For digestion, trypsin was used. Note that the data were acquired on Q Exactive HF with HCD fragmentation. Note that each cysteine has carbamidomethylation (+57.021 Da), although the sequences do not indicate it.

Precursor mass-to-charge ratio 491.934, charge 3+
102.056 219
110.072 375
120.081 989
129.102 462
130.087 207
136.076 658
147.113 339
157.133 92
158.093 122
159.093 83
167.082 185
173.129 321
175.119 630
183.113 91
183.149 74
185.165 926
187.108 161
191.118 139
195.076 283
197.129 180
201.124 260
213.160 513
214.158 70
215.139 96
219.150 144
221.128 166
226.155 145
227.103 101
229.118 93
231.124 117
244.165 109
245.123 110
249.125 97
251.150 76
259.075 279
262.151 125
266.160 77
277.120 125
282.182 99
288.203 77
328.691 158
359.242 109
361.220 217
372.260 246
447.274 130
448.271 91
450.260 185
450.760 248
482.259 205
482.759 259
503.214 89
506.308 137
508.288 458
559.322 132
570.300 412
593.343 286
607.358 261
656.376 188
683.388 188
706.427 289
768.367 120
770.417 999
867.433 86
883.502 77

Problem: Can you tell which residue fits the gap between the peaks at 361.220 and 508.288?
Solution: Gap 147.068: phenylalanine (F), residue mass 147.068.

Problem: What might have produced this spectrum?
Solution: KHPEFEVVFVSR, 0.99

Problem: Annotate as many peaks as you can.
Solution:
ion	m/z
imm E	102.056
imm H	110.072
imm F	120.081
y1-NH3	158.093
y1	175.119
y2-NH3	245.123
y2	262.151
b2	266.160
y3	361.220
internal-PEFE	503.214
y4	508.288
y5	607.358
y6	706.427
b6	768.367
b7	867.433

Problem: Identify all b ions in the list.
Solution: b2, b6 and b7.

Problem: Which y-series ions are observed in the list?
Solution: y1, y2, y3, y4, y5 and y6.

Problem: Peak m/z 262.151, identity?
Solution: It is y2 at m/z 262.151: the last 2 residues (SR), charge 1+.